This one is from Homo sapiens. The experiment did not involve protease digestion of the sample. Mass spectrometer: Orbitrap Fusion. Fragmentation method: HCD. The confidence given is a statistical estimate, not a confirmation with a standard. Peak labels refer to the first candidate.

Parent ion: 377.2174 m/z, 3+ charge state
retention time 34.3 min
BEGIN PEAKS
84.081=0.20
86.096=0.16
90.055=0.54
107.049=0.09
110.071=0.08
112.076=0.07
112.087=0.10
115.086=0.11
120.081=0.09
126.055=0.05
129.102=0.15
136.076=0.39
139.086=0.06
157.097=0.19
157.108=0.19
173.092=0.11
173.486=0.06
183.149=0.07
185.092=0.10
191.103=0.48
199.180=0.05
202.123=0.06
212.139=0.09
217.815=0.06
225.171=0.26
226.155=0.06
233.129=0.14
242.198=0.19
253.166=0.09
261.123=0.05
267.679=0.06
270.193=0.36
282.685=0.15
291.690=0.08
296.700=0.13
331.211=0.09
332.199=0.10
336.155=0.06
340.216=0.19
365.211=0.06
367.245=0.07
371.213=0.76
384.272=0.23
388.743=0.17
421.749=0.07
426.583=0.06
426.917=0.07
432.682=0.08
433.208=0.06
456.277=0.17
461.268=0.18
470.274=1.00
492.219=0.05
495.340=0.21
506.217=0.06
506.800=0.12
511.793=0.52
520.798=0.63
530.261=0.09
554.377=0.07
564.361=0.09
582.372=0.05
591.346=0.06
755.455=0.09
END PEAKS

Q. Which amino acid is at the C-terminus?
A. The residue is alanine (A).

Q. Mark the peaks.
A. Imm-K-NH3 (84.081) | Imm-L/I (86.096) | y1+ (90.055) | Imm-R-NH3 (112.087) | Imm-Y (136.076) | int(SP-CO) (157.097) | y2-H2O+ (173.092) | int(SP) (185.092) | y2+ (191.103) | int(PK) (226.155) | int(PY-CO) (233.129) | a2+ (242.198) | b2-NH3+ (253.166) | int(PY) (261.123) | b2+ (270.193) | b5-H2O++ (282.685) | b5++ (291.690) | b6-H2O++ (331.211) | y3-H2O+ (336.155) | b6++ (340.216) | b3+ (367.245) | prec-H2O+++ (371.213) | b7++ (388.743) | y4-H2O+ (433.208) | b8-H2O++ (461.268) | b8++ (470.274) | b4+ (495.340) | b9-H2O++ (511.793) | b9++ (520.798) | y5-H2O+ (530.261) | a5+ (554.377) | b5-H2O+ (564.361) | b5+ (582.372)

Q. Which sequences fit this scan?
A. {"RLPKSPPYTA": 0.99}

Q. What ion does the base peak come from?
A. Peak m/z 470.274 -> b8++: the first 8 residues (RLPKSPPY), charge 2+.

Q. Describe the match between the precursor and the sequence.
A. Calc. m/z 377.2170, error +1.1 ppm.

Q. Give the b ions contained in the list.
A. b2, b3, b4, b5, b6, b7, b8 and b9.

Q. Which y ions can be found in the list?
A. y1 and y2.